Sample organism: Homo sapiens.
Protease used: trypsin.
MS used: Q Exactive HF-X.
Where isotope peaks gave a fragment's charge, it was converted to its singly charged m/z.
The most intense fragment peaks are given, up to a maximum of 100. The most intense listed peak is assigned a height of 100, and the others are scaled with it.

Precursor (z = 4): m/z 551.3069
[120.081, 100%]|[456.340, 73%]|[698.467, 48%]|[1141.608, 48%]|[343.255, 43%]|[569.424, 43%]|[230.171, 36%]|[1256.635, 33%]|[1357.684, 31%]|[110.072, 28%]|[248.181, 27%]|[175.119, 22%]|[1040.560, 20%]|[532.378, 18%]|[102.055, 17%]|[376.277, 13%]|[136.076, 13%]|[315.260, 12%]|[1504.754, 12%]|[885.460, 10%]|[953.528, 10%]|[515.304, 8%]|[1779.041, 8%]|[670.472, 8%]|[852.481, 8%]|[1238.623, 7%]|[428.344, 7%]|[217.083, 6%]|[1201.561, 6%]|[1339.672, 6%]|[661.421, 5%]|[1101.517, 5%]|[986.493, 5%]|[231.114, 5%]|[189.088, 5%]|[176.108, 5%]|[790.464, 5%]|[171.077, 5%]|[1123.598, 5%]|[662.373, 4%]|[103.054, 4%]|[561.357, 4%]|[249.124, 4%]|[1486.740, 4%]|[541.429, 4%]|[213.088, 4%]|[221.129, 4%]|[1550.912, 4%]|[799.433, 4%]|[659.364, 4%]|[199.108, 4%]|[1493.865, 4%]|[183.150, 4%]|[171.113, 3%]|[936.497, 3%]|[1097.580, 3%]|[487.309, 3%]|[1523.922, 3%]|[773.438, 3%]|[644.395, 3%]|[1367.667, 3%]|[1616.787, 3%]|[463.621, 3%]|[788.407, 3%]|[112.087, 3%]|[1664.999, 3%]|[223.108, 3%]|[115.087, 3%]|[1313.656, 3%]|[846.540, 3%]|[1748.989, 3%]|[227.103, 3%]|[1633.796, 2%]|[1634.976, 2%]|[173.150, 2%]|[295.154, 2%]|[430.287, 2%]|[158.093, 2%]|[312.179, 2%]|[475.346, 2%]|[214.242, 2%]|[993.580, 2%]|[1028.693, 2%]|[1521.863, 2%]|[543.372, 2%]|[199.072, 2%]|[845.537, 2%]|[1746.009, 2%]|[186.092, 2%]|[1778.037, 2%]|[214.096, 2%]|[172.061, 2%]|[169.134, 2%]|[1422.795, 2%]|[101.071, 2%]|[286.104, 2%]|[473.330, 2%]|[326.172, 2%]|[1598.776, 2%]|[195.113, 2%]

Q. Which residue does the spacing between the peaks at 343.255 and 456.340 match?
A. Subtraction gives 113.085, which matches the residue mass of leucine or isoleucine (L/I) (113.084).

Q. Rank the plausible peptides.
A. (+229.16)-LLLEFTDTSYEEK(+229.16)R
Confidence: very high

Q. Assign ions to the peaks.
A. 102.06: Imm-E, 112.09: Imm-R-NH3, 120.08: Imm-F, 136.08: Imm-Y, 158.09: y1-NH3, 171.08: internal TS-H2O, 175.12: y1, 189.09: internal TS, 199.07: internal TD-H2O, 217.08: internal TD, 221.13: internal FT-CO, 230.17: cleaved tag, 231.11: internal FT-H2O, 249.12: internal FT, 315.26: a1, 343.26: b1, 428.34: a2, 456.34: b2, 487.31: internal EK(+229.16), 532.38: y2, 541.43: a3, 569.42: b3, 644.40: y3-NH3, 661.42: y3, 670.47: a4, 698.47: b4, 773.44: y4-NH3, 790.46: y4, 845.54: b5, 936.50: y5-NH3, 953.53: y5, 1040.56: y6, 1123.60: y7-H2O, 1141.61: y7, 1238.62: y8-H2O, 1256.64: y8, 1339.67: y9-H2O, 1357.68: y9, 1486.74: y10-H2O, 1504.75: y10, 1633.80: y11

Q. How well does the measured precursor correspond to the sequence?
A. Error in ppm: 0.0 (calculated m/z 551.3069).

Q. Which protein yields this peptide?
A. Glutathione S-transferase Mu 3 (GSTM3, P21266), residues 23 to 36.

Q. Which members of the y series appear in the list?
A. y1, y2, y3, y4, y5, y6, y7, y8, y9, y10 and y11.